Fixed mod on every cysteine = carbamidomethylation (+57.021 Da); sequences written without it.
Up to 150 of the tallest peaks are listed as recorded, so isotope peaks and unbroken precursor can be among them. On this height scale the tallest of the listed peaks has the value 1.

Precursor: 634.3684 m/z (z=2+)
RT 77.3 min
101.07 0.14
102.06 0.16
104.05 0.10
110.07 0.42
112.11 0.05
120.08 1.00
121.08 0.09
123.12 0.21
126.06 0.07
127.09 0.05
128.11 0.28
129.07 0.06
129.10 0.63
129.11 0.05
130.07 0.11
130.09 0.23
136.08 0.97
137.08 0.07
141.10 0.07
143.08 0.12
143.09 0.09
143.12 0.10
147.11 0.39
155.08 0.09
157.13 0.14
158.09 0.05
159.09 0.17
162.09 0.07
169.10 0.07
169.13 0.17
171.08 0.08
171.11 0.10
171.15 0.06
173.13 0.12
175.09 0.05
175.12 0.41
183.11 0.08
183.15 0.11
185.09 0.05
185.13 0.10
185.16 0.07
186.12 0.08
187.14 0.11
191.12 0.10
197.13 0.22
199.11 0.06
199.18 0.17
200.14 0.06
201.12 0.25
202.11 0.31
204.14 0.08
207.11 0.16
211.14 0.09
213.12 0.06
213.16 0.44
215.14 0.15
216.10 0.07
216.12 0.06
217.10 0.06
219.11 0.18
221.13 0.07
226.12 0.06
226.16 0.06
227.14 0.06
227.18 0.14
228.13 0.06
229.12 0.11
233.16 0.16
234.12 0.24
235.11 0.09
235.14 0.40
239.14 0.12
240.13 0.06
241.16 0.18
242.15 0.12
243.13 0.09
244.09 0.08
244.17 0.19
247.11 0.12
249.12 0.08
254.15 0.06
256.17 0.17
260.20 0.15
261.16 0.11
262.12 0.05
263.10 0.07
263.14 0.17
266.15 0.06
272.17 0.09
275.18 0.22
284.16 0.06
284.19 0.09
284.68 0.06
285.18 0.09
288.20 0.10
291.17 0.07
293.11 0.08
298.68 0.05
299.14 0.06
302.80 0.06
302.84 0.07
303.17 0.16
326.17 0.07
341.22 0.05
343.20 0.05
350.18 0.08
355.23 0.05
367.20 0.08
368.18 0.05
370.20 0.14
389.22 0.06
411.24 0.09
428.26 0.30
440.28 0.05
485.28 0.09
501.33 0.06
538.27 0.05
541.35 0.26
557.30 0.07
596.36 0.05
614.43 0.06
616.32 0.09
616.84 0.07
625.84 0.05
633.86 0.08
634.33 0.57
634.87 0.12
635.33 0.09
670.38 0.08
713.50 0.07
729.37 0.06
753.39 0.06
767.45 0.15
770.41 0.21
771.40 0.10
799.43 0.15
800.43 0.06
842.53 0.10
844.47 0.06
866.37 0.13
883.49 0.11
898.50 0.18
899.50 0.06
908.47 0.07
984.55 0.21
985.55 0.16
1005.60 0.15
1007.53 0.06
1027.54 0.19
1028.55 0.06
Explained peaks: 147.11: y1; 260.20: y2; 501.33: y4; 614.43: y5; 713.50: y6; 842.53: y7; 1005.60: y8; 263.14: b2; 129.10: y1-H2O; 130.09: y1-NH3; 235.14: a2; 101.07: imm. Q; 102.06: imm. E; 136.08: imm. Y; 137.08: imm. Y iso1
First choice: VYYEVIQLIK, probability 99%
Calculated mass: 1266.7224 Da; Error: -0.1 ppm; Explained intensity: 19%; Protein match: Nonsense-mediated mRNA decay factor SMG5 (Smg5, Q6ZPY2); Taxon: Mus musculus; Neutral mass: 1266.722 Da

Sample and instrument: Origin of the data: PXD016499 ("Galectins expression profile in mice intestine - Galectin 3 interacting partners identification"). The material is from Mus musculus. The protein sample was treated with trypsin for digestion. Note that fragmentation was by HCD.